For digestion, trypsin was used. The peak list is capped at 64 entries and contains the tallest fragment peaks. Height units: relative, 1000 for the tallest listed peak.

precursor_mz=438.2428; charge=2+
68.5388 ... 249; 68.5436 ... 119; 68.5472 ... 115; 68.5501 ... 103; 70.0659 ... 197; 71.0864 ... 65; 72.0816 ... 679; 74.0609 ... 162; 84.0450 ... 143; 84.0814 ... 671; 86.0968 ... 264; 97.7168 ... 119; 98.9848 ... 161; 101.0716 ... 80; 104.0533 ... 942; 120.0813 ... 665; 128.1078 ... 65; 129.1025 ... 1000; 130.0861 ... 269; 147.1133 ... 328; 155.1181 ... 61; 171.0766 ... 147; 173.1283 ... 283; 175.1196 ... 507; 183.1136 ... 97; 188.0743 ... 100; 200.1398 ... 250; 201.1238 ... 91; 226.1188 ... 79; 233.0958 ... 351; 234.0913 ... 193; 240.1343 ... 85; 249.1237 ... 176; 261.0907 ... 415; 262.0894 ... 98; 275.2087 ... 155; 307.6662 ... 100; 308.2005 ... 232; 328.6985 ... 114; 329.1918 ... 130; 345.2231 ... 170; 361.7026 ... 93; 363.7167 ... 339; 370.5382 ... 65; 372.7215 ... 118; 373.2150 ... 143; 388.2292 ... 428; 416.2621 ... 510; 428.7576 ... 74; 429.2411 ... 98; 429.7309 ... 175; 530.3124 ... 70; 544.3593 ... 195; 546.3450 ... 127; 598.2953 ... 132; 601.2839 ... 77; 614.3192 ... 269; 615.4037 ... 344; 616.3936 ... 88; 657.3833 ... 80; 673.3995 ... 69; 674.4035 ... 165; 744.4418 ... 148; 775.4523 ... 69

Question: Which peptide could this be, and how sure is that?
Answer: MEAKAVAR [firm]

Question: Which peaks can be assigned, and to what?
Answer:
immonium M	104.0533
immonium V	72.0816
immonium K-NH3	84.0814
y4	416.2621
y1	175.1196
b2	261.0907
a2	233.0958
y6	615.4037
y7-H2O^2+	363.7167
y6^2+	308.2005
y5	544.3593
parent-NH3^2+	429.7309
y3	345.2231
y7	744.4418
immonium E-H2O	84.0450
y7^2+	372.7215
parent-H2O^2+	429.2411

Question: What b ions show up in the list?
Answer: b2.

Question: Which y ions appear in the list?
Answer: y1, y3, y4, y5, y6 and y7.

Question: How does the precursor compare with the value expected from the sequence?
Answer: Calc. m/z 438.2420, error +1.8 ppm.